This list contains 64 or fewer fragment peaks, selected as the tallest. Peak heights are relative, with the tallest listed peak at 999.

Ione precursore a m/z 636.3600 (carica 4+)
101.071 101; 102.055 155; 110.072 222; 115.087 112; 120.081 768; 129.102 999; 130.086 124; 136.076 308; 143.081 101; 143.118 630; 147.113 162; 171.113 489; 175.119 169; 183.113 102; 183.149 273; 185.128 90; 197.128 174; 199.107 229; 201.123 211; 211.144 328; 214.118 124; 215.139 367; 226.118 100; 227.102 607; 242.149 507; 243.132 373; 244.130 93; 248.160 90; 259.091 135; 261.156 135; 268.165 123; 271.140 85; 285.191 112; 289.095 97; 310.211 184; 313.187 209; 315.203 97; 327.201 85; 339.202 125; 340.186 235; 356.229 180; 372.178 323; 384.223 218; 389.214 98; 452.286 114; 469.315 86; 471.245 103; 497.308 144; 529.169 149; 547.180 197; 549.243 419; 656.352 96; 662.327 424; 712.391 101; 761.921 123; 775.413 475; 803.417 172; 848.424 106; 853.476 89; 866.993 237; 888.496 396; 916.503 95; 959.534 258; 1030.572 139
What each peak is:
* 147.113 = y1 +K
* 248.160 = y2 +T
* 242.149 = y6(3+)
* 853.476 = y7 +E
* 712.391 = y12(2+)
* 761.921 = y13(2+) +V
* 866.993 = y15(2+) +PL
* 243.132 = b2 +IE
* 372.178 = b3 +E
* 471.245 = b4 +V
* 129.102 = y1-18
* 130.086 = y1-17
* 215.139 = a2
* 310.211 = int. PLV
* 340.186 = int. PEL
* 102.055 = immonium E
* 136.076 = immonium Y
Proposed sequence: IEEVPELPLVVEDKVEGYKKTK
Probability correct: 90%
Lower-ranked matches: none
Modified residues: none
Calculated mass: 2541.3942 Da
Share of listed intensity explained: 31%
Backbone bonds with an ion: 10 of 21
From protein: Large ribosomal subunit protein uL4 (RPL4, P36578)
Position in protein: 144-165
Precursor neutral mass: 2541.411 Da
Residues the ladder does not order: I1-E2, P5-L7, P8-L9, V11-V15, G17-K20

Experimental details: The sample material stems from Homo sapiens. Sample details: material: peripheral blood mononuclear cells; treatment: inflammatory stimulation plus dexamethasone; extract: nuclear proteins; method: Q Exactive LC-MS/MS. Proteins were cut into peptides with trypsin. Peptide fragmentation: HCD.